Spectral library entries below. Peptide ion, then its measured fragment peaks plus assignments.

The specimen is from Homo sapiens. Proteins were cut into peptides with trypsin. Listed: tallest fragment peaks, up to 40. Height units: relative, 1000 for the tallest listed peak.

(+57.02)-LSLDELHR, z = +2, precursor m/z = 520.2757
m/z: 212.136, height: 42
m/z: 213.122, height: 113
m/z: 240.134, height: 79, assignment: b2-H2O
m/z: 316.141, height: 38
m/z: 336.201, height: 37
m/z: 368.802, height: 65
m/z: 391.708, height: 40, assignment: y6++
m/z: 400.193, height: 43
m/z: 425.256, height: 131, assignment: y3
m/z: 440.269, height: 53
m/z: 442.800, height: 645
m/z: 449.272, height: 46
m/z: 497.204, height: 50
m/z: 498.264, height: 44
m/z: 498.274, height: 40
m/z: 536.290, height: 91, assignment: y4-H2O
m/z: 554.300, height: 291, assignment: y4
m/z: 555.317, height: 112
m/z: 559.353, height: 171
m/z: 563.261, height: 104
m/z: 565.325, height: 38
m/z: 570.291, height: 47
m/z: 608.305, height: 68
m/z: 615.309, height: 43, assignment: b5
m/z: 652.297, height: 44, assignment: y5-NH3
m/z: 669.328, height: 579, assignment: y5
m/z: 670.390, height: 44
m/z: 687.411, height: 209
m/z: 728.381, height: 46, assignment: b6
m/z: 742.478, height: 55
m/z: 762.383, height: 117
m/z: 780.154, height: 37
m/z: 782.413, height: 582, assignment: y6
m/z: 792.386, height: 57
m/z: 800.493, height: 141
m/z: 852.418, height: 56, assignment: y7-NH3
m/z: 869.415, height: 48
m/z: 869.448, height: 1000, assignment: y7
m/z: 881.441, height: 68
m/z: 897.535, height: 59
Match confidence: 0.85